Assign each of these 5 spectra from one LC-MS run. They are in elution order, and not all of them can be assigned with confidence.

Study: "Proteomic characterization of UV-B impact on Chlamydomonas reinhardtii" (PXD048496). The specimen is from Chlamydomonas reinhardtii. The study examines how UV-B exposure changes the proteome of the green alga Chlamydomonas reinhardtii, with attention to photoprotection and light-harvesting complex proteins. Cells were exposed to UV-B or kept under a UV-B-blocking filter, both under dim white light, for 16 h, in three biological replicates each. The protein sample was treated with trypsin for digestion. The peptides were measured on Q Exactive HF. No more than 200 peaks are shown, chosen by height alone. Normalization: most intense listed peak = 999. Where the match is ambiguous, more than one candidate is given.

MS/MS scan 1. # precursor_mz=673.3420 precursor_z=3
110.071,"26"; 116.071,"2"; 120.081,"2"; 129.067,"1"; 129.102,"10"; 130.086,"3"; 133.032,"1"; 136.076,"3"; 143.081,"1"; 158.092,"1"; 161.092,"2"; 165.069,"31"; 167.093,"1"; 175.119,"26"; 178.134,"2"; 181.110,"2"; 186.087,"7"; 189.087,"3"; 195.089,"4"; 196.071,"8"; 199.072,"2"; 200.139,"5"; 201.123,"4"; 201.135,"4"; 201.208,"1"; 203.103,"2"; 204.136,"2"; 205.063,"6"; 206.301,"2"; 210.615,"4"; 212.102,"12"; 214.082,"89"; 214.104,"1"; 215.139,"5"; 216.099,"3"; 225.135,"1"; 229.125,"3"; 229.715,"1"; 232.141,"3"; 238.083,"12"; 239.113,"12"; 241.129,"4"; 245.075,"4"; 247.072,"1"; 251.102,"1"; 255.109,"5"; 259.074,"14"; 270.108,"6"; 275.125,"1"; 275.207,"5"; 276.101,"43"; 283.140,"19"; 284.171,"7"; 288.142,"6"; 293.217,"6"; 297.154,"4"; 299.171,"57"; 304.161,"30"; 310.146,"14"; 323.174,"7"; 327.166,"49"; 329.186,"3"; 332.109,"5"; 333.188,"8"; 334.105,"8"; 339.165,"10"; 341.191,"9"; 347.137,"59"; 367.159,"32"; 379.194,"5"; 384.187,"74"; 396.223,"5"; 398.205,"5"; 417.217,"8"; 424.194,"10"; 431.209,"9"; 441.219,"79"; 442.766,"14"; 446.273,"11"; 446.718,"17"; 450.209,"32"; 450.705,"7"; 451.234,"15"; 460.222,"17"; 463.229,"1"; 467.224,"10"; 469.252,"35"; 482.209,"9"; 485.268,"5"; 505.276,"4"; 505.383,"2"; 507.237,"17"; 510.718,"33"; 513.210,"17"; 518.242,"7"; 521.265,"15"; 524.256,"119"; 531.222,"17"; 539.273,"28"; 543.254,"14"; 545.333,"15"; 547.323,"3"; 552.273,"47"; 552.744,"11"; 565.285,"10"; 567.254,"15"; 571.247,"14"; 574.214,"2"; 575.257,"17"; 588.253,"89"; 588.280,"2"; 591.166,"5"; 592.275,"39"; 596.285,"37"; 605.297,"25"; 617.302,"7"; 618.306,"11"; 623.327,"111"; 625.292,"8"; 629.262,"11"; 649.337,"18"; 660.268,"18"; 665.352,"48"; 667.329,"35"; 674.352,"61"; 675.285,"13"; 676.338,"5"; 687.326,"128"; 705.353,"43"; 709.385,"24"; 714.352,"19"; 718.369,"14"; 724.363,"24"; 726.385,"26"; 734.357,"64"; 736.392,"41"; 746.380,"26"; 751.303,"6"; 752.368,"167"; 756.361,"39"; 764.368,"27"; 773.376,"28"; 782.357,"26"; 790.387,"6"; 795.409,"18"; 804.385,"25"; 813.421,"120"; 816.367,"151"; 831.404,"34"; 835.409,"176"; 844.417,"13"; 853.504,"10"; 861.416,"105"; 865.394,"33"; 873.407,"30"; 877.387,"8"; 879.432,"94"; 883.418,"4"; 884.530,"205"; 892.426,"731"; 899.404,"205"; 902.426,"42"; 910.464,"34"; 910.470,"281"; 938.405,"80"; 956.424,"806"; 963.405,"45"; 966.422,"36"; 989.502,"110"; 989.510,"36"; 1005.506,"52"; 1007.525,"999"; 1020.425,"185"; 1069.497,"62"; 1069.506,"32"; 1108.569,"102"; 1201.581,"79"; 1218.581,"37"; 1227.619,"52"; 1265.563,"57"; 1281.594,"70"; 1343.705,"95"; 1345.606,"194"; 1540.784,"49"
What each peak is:
ion	m/z
y2 +HK	284.171
y3 +G	341.191
y5 +GA	469.252
y8 +GSL	726.385
y9 +S	813.421
y10 +P	910.470
y11 +P	1007.525
y12 +T	1108.569
y13²⁺ +H	623.327
b2 +M(ox)Q	276.101
b3 +A	347.137
b4 +I	460.222
b7 +LEA	773.376
y1-H2O	129.102
y1-NH3	130.086
y9-H2O	795.409
y9-H2O²⁺	398.205
y11-H2O	989.510
y13-H2O	1227.619
y15-H2O²⁺	714.352
y16-H2O	1540.784
b2-CH4SO	212.102
b2-NH3	259.074
b3-CH4SO	283.140
b4-CH4SO	396.223
b7-CH4SO	709.385
b7-NH3	756.361
b8-H2O	892.426
b8-H2O²⁺	446.718
parent-H2O³⁺	667.329
internal-GAG	186.087
internal-LGAG	299.171
internal-PPSG	339.165
H immonium	110.071
Proposed peptide: M(ox)QAILEAHTPPSGSLGAGHK (very high, 99%)
Elemental formula: C86H140N26O28S | Precursor mass error: -0.5 ppm | Bond coverage: 12 of 19 | Protein: Photosystem I P700 chlorophyll a apoprotein A2 (psaB, P09144) | Observed mass: 2017.004 Da

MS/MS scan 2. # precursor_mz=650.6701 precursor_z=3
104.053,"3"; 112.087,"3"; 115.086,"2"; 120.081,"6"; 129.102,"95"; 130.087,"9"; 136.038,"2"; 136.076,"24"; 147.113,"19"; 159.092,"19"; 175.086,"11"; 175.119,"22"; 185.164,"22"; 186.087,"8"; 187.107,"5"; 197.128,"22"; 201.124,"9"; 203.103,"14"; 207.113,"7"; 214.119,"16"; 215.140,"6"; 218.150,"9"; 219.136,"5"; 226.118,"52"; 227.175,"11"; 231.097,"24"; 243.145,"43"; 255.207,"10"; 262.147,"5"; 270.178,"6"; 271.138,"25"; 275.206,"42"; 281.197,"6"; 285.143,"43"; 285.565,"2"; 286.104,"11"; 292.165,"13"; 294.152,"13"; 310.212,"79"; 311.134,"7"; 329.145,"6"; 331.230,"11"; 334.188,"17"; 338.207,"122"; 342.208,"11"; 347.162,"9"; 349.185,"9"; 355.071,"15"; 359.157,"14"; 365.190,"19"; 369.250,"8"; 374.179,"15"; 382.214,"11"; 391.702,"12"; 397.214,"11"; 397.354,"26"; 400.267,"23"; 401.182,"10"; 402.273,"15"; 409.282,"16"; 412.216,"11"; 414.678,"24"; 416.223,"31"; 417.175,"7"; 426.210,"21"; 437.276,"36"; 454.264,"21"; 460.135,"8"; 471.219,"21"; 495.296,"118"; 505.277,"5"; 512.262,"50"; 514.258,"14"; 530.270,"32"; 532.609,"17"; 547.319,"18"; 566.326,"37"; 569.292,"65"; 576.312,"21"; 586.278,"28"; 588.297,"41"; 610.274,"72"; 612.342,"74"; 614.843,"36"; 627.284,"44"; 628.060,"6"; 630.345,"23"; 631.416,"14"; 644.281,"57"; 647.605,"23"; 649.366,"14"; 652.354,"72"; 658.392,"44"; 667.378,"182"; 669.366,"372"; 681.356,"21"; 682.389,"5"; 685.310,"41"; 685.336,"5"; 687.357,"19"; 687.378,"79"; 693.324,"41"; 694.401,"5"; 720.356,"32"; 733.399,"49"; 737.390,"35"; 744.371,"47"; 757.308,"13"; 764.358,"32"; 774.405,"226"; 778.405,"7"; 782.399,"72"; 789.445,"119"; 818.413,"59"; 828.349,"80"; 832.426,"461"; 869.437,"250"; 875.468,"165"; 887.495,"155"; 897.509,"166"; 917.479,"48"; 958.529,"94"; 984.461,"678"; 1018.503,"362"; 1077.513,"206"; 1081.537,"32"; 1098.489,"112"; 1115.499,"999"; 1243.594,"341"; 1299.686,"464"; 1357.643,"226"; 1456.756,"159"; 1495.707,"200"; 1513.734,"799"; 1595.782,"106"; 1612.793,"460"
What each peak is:
ion	m/z
y1 +K	147.113
y2 +K	275.206
y4 +GY	495.296
y5 +A	566.326
y6 +T	667.378
y6²⁺	334.188
y7 +D	782.399
y7²⁺	391.702
y8 +S	869.437
y9 +D	984.461
y10 +M	1115.499
y11 +K	1243.594
y12 +N	1357.643
y14 +GV	1513.734
y15 +V	1612.793
b3 +(pyro)-QLI	338.207
b4 +V	437.276
y1-H2O	129.102
y1-NH3	130.087
y8-H2O²⁺	426.210
y10-NH3	1098.489
y13-NH3²⁺	720.356
y15-NH3	1595.782
b2-H2O	207.113
b15-NH3	1495.707
a2	197.128
a3	310.212
a4	409.282
internal-VN	214.119
internal-LI	227.175
internal-NK	243.145
internal-IVG	270.178
internal-GVN	271.138
internal-YK	292.165
internal-GYK	349.185
internal-IVGV	369.250
M immonium	104.053
Y immonium	136.076
Proposed peptide: (pyro)-QLIVGVNKMDSDTAGYKK (very high, 99%)
Elemental formula: C85H140N22O28S | Precursor mass error: -2.2 ppm | Bond coverage: 13 of 17 | Observed mass: 1948.988 Da

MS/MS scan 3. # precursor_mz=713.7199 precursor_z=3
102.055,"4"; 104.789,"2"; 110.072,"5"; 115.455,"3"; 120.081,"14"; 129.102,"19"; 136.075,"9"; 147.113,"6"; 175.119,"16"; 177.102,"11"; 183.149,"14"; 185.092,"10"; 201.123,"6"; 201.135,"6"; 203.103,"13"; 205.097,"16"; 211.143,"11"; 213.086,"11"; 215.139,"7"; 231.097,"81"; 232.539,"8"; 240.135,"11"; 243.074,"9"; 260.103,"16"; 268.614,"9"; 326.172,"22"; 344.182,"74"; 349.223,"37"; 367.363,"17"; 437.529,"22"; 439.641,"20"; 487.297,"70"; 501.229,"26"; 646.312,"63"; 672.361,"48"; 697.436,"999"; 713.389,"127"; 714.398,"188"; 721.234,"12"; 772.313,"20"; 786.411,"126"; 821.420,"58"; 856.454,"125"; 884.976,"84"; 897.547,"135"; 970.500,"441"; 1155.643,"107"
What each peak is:
ion	m/z
y1 +R	175.119
y5	487.297
y7 +PI	697.436
y7²⁺	349.223
y9 +SI	897.547
y11 +EE	1155.643
b2 +GF	205.097
b6	646.312
b8 +PI	856.454
a2	177.102
internal-PI-CO	183.149
internal-PS	185.092
internal-SI	201.123
internal-PI	211.143
E immonium	102.055
F immonium	120.081
Proposed peptide: GFEKPSPIQEESIPIALAGR (high, 90%)
Elemental formula: C96H155N25O30 | Precursor mass error: +0.3 ppm | Bond coverage: 8 of 19 | Protein: RNA helicase (CHLRE_04g223850v5, A8IT25) | Observed mass: 2138.138 Da

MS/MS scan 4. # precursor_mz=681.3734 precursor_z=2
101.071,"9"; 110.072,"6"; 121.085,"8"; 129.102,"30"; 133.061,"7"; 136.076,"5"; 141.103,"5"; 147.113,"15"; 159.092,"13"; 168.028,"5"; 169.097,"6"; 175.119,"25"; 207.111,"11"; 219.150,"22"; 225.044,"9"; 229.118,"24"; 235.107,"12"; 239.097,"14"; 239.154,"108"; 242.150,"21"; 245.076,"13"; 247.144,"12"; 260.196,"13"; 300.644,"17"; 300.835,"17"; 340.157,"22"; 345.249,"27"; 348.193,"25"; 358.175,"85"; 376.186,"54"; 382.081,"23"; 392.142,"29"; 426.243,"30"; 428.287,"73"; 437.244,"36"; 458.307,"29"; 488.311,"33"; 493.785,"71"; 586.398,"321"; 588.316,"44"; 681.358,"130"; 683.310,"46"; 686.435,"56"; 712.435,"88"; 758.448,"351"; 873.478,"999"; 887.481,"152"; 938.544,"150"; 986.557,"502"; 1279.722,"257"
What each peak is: nothing assigned
Proposed peptide: unassigned
Observed mass: 1360.732 Da

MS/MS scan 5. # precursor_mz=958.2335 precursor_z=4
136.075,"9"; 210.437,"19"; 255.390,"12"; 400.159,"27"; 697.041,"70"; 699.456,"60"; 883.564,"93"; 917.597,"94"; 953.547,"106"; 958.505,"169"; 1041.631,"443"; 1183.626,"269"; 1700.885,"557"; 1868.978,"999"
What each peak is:
ion	m/z
y11	1183.626
y16	1700.885
y18 +PA	1868.978
Y immonium	136.075
Proposed peptide: DGSITSIQAVYVPADDLTDPAPATTFAHLDATTVLSR (low, 60%)
Observed mass: 3828.905 Da